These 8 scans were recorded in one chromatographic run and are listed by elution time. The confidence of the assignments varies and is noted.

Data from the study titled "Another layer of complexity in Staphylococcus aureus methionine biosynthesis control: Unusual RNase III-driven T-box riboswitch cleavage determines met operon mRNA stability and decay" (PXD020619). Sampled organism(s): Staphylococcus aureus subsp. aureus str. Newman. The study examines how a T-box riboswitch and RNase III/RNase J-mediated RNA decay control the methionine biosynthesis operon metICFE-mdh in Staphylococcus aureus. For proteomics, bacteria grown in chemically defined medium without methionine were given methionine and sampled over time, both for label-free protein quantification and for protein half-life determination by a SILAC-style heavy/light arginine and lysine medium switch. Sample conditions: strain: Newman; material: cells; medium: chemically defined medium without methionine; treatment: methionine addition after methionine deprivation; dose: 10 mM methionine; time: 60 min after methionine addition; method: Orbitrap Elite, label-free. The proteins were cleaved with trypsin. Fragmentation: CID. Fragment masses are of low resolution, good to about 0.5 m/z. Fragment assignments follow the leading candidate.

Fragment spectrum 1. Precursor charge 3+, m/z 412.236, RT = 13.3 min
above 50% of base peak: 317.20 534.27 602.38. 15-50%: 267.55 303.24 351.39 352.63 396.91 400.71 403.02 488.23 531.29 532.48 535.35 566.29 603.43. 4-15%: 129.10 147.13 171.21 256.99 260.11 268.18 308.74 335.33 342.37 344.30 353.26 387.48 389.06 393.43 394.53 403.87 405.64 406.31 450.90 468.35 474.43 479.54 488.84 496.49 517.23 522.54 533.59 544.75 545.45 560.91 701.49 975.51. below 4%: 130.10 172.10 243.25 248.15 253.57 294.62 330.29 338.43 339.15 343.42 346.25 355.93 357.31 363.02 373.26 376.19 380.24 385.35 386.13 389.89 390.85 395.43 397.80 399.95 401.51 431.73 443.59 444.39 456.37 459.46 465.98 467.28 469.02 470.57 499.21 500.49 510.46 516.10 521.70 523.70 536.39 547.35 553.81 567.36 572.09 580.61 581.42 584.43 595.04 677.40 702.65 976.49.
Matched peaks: 147.13: y1+ +K, 260.11: y2+ +I, 373.26: y3+ +L, 444.39: y4+ +A, 531.29: y5+ +S, 602.38: y6+ +A, 701.49: y7+ +V, 351.39: y7++, 393.43: y11+++, 534.27: b5+, 267.55: b5++, 317.20: b6++ +V, 352.63: b7++ +A, 431.73: b9++ +SA, 975.51: b10+ +L, 488.23: b10++, 544.75: b11++ +I, 129.10: y1-H2O+, 342.37: y7-H2O++, 517.23: b5-NH3+, 406.31: precursor-H2O+++, 535.35: b5+ isotope, 603.43: y6+ isotope, 702.65: y7+ isotope, 976.49: b10+ isotope
Rank 1: GNKD(-h2o)HVASALIK, 90%
Calculated mass: 1233.6830 Da

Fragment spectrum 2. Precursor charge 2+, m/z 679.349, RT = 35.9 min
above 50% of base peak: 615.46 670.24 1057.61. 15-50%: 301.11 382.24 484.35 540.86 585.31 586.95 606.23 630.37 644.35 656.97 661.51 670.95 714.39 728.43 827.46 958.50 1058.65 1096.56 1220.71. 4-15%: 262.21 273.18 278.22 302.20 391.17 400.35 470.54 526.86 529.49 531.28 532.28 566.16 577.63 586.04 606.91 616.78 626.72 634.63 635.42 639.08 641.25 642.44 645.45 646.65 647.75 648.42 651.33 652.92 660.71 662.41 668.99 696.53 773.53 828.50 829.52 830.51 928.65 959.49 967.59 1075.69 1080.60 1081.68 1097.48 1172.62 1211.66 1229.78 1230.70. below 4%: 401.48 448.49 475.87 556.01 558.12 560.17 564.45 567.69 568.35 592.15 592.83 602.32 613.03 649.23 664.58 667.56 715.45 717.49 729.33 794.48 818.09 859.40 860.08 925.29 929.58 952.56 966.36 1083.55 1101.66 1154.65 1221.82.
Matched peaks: 278.22: y2+ +MK, 391.17: y3+ +L, 585.31: y4+ +H(cam), 714.39: y5+ +E, 829.52: y6+ +D, 928.65: y7+ +V, 1172.62: y9+ +PF, 586.95: y9++, 1229.78: y10+ +G, 615.46: y10++, 644.35: b6+, 773.53: b7+ +E, 967.59: b8+ +H(cam), 484.35: b8++, 1080.60: b9+ +L, 540.86: b9++, 568.35: y4-NH3+, 1154.65: y9-H2O+, 606.23: b10++ or y10-H2O++, 670.24: precursor-H2O++, 645.45: b6+ isotope, 715.45: y5+ isotope, 830.51: y6+ isotope, 929.58: y7+ isotope, 1081.68: b9+ isotope, 1230.70: y10+ isotope
Rank 1: KGPFVDEH(cam)LMK, 75%

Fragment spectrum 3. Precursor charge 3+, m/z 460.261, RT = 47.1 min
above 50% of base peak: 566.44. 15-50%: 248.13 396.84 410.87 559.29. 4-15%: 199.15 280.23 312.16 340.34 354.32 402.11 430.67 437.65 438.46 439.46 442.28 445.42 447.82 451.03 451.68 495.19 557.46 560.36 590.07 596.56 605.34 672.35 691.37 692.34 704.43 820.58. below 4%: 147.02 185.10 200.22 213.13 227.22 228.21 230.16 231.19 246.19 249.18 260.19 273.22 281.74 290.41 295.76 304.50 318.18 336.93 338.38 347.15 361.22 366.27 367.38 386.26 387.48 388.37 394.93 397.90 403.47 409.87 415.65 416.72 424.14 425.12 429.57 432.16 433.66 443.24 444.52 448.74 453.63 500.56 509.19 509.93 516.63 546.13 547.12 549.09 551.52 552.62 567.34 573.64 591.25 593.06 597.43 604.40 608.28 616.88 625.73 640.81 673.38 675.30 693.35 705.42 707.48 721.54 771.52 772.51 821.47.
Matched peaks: 248.13: y2+ +TK, 559.29: y5+ +PVD, 672.35: y6+ +L, 771.52: y7+ +V, 386.26: y7++, 495.19: b4+, 608.28: b5+ +I, 410.87: b7++ +VL, 566.44: b10++ +PVD, 230.16: y2-H2O+, 451.03: b8-NH3++, 560.36: y5+ isotope, 673.38: y6+ isotope, 772.51: y7+ isotope
Rank 1: (cam)-HGDKIVLPVDTK, 55%; else H(cam)GDKIVLPVDTK, 15%
The site of the modification is ambiguous.

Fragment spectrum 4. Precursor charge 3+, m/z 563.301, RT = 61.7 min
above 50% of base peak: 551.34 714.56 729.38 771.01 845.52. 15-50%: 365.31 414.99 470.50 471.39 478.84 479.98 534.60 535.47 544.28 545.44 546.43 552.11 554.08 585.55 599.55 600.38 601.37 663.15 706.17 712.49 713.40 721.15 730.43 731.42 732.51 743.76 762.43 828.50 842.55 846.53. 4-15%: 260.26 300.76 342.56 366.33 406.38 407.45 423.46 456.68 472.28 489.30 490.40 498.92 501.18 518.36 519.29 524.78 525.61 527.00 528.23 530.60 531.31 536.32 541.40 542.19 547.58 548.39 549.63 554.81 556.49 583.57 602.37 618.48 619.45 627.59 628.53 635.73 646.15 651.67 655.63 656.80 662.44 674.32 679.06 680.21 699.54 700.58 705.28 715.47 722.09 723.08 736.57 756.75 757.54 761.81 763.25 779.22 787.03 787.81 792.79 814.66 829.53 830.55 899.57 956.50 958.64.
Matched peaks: 544.28: y9++, 771.01: y13++, 729.38: b6+, 365.31: b6++, 956.50: b8+ +QV, 478.84: b8++, 730.43: b6+ isotope
Rank 1: FDKPIQQVN(deam)EELVK, 15%; else FDKPIQ(deam)QVNEELVK, 10%; else FDKPIQQVNEELVK via the M+1 peak, 5%

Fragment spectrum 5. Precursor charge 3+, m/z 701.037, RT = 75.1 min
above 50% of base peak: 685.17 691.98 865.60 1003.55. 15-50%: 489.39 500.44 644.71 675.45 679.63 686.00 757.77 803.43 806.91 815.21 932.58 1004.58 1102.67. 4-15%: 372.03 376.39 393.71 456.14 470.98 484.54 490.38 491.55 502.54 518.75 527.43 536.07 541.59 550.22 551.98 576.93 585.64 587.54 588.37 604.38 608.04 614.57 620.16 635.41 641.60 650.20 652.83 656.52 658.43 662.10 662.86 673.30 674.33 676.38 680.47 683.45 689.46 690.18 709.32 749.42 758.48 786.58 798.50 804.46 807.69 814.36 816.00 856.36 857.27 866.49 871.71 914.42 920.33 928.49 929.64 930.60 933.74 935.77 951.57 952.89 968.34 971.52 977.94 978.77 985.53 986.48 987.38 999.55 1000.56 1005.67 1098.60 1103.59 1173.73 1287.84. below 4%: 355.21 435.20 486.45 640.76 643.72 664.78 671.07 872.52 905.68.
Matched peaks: none
Rank 1: not identified

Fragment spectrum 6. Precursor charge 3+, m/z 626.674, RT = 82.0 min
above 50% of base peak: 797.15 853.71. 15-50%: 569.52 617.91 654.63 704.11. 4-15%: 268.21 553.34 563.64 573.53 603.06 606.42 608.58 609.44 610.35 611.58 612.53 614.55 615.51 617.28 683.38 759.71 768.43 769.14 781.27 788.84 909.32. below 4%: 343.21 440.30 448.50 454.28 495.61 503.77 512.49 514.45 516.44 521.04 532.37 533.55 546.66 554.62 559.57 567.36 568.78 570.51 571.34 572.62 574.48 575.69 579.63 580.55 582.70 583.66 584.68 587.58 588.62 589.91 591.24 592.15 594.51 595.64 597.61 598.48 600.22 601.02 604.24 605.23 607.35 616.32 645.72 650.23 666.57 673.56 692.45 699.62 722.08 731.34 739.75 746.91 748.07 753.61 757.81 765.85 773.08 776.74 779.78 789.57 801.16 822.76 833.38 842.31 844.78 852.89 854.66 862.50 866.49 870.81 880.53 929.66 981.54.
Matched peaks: 516.44: y5+, 654.63: y12++, 704.11: y13++ +V, 768.43: y14++ +Q(deam), 797.15: y15++ +G, 853.71: y16++ +I, 571.34: b6+
Rank 1: ATIGQ(deam)VGNLQHELVNVGK, 40%; else ATIGQVGN(deam)LQHELVNVGK, 30%; else ATIGQVGNLQ(deam)HELVNVGK, 15%; else ATIGQVGNLQHELVN(deam)VGK, 10%
The site of the modification is ambiguous.

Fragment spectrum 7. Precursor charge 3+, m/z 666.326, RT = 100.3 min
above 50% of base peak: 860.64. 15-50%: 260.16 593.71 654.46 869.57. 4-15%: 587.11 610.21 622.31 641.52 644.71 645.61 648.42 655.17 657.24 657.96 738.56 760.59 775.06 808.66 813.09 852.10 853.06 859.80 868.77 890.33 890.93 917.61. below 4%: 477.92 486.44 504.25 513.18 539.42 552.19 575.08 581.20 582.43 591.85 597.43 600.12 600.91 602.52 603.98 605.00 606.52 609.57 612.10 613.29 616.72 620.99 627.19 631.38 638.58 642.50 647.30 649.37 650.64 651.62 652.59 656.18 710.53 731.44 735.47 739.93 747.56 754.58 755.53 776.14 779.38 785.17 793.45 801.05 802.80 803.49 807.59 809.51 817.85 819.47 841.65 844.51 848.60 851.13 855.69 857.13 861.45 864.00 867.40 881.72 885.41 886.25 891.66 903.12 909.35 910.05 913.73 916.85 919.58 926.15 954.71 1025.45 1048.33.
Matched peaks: 260.16: y2+ +LK, 867.40: y7+, 644.71: y11++, 808.66: y14++ +AEK, 890.33: y15++ +Y, 593.71: y15+++, 869.57: b14++, 860.64: b14-H2O++
Rank 1: W(diox)YAEKDFASLLHEDLK, 90%
Calculated mass: 1995.9578 Da

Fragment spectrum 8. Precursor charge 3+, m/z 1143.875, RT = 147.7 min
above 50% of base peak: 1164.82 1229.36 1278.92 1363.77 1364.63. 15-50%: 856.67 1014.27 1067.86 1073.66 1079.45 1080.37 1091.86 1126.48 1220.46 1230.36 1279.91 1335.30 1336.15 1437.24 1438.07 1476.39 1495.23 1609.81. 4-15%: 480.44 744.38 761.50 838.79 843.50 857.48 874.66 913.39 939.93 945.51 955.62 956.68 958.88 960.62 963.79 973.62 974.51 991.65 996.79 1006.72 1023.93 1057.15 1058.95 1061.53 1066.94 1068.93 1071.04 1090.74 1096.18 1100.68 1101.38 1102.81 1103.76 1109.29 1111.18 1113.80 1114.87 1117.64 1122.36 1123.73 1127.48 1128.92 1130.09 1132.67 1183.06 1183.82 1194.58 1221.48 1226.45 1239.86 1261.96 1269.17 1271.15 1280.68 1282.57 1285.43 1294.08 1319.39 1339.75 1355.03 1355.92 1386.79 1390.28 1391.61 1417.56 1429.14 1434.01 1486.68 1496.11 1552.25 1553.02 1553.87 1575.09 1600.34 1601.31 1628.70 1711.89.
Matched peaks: 480.44: y4+, 1711.89: y15+, 856.67: y15++, 1014.27: y18++ +TTI, 1079.45: y19++ +M, 1164.82: y21++ +GL, 1229.36: y22++ +E, 1278.92: y23++ +V, 1335.30: y24++ +L, 1363.77: y25++ +G, 1437.24: y26++ +F, 1552.25: y28++ +DD, 1111.18: y30+++ +LN, 761.50: b7+, 973.62: b9+ +LV, 1096.18: b20++, 744.38: b7-NH3+, 963.79: y17++ or b18++
Rank 1: VLNDDFGLVEGLMTTIHAYTGDQN(deam)TQDAPHR, 35%; else VLNDDFGLVEGLMTTIHAYTGDQNTQ(deam)DAPHR, 25%; else VLNDDFGLVEGLMTTIHAYTGDQ(deam)NTQDAPHR, 25%
The site of the modification is ambiguous.